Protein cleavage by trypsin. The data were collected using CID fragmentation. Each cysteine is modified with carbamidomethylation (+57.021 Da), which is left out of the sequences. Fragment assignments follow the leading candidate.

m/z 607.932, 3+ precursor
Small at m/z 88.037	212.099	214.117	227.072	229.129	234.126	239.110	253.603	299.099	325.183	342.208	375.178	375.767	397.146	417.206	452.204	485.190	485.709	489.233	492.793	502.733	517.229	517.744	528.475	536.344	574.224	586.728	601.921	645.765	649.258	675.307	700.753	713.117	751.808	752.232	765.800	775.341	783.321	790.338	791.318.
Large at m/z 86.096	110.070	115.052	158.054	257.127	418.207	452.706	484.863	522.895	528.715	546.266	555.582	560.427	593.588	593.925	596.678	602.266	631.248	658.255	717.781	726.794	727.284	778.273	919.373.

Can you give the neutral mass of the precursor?
From (m/z − 1.00728) × 3 we get 1820.774 Da.

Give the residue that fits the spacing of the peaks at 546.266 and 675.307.
Observed difference: 129.041. Matching residue: glutamate (E). Residue mass: 129.043.

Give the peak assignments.
418.207 (y3) | 489.233 (y4) | 546.266 (y5) | 675.307 (y6) | 790.338 (y7) | 919.373 (y8) | 528.715 (y9++) | 658.255 (y12++) | 726.794 (y13++) | 484.863 (y13+++) | 783.321 (y14++) | 555.582 (y15+++) | 158.054 (b1) | 257.127 (b2) | 452.204 (b8++) | 649.258 (y12-H2O++) | 717.781 (y13-H2O++) | 239.110 (b2-H2O) | 229.129 (a2) | 342.208 (a3) | 601.921 (parent-H2O+++) | 602.266 (parent-NH3+++) | 397.146 (int HGSD) | 86.096 (immonium L/I) | 110.070 (immonium H)

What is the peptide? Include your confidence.
[+43.0058]-NVIHGSDHEDEGANER [very likely, 85%]